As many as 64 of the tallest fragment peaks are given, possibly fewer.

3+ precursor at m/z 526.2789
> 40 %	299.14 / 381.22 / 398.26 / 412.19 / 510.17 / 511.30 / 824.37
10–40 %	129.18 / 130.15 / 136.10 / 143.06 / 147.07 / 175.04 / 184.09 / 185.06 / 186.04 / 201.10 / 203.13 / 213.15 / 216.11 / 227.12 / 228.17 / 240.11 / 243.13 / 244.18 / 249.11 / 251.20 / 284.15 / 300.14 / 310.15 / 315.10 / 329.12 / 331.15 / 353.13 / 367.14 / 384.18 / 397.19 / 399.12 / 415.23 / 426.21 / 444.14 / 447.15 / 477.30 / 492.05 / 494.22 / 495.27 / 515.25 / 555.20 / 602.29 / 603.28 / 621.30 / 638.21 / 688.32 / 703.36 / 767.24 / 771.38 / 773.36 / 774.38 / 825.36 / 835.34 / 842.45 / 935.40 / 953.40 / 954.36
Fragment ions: y1 (147.07), y2 (310.15), y3 (381.22), y4 (510.17), y5 (638.21), y6 (767.24), y7 (824.37), y8 (953.40), y8²⁺ (477.30), b2 (228.17), b3 (299.14), b4 (412.19), b5 (511.30), y5-NH3 (621.30), y6²⁺ or a4 (384.18), imm Y (136.10), y7+i (825.36), y8+i (954.36)
What it could be:
- INAIVIEGEQEAYK - 99%
Modifications: none; Molecular formula: C70H113N17O24; Observed mass: 1575.815 Da; Order not fixed by the main ion series: I1-N2

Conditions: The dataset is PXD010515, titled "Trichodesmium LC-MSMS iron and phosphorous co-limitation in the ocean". This sample is of Trichodesmium erythraeum IMS101 origin. Conditions of this sample: strain: IMS101. Peptides were produced with trypsin as the protease. Spectrometer: Orbitrap Fusion. Fragments were measured at unit resolution, so match them within 0.5 m/z.